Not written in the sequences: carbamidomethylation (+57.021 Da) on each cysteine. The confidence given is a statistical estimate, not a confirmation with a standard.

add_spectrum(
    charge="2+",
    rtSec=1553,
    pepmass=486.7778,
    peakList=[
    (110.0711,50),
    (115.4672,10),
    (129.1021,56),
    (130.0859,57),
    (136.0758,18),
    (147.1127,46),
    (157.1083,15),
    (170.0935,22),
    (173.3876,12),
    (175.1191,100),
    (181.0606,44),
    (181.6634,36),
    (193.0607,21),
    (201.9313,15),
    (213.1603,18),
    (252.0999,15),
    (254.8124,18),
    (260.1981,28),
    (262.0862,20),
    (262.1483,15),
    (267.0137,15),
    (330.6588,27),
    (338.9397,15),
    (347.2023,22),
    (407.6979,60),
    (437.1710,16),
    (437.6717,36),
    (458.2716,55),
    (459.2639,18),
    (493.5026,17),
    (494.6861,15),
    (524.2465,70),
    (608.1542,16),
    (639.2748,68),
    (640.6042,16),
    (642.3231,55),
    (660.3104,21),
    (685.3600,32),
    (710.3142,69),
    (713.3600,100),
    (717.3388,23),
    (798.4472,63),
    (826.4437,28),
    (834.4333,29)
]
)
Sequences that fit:
#1 RQVEEAIK, 0.90
Formula: C41H73N13O14
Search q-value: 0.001
Source protein: Trehalase (Rv2402, P71741)
Position in protein: 449-456
Organism: Mycobacterium tuberculosis
Stretches of unproven order: R1-E5
Peak labels:
y1-18 129.10
y1-17 130.09
y1 147.11
y2 260.20
b5 642.32
a6 685.36
b6 713.36
a7 798.45
b7 826.44

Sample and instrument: The sample is from Mycobacterium tuberculosis H37Rv. Digested with trypsin. MS used: Orbitrap Eclipse.